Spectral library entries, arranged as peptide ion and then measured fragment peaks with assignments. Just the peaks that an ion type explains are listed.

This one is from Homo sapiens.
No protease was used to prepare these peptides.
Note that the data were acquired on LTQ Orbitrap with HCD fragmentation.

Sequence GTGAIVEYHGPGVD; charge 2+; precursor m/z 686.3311
110.071 -- 41 "Imm-H"
131.081 -- 13 "a2"
136.075 -- 53 "Imm-Y"
141.065 -- 19 "b2-H2O"
159.076 -- 17 "b2"
198.087 -- 73 "b3-H2O"
216.097 -- 19 "b3"
259.139 -- 51 "a4"
269.123 -- 16 "b4-H2O"
287.134 -- 84 "b4"
311.170 -- 20 "GPGV internal"
372.223 -- 21 "a5"
382.207 -- 19 "b5-H2O"
387.185 -- 22 "y4"
400.217 -- 11 "b5"
430.170 -- 15 "EYH internal"
444.208 -- 35 "y5"
487.192 -- 12 "EYHG internal"
529.238 -- 23 "VEYH internal"
581.266 -- 59 "y6"
744.329 -- 34 "y7"
855.355 -- 14 "y8-H2O"
873.370 -- 41 "y8"
972.439 -- 100 "y9"
1085.522 -- 35 "y10"
1213.581 -- 12 "y12"
Probability correct: 0.99

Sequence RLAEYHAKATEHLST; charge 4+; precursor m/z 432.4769
110.071 -- 100 "Imm-H"
120.065 -- 42 "y1"
136.075 -- 30 "Imm-Y"
189.087 -- 18 "y2-H2O"
207.097 -- 12 "y2"
270.192 -- 9 "b2"
341.229 -- 18 "b3"
385.700 -- 31 "b6^2+"
421.219 -- 9 "b7^2+"
442.277 -- 19 "a4"
469.908 -- 43 "b12^3+"
470.271 -- 60 "b4"
485.266 -- 7 "b8^2+"
605.341 -- 17 "a5"
633.335 -- 57 "b5"
635.830 -- 10 "b11^2+"
704.359 -- 18 "b12^2+"
770.394 -- 9 "b6"
841.429 -- 8 "b7"
Probability correct: 0.99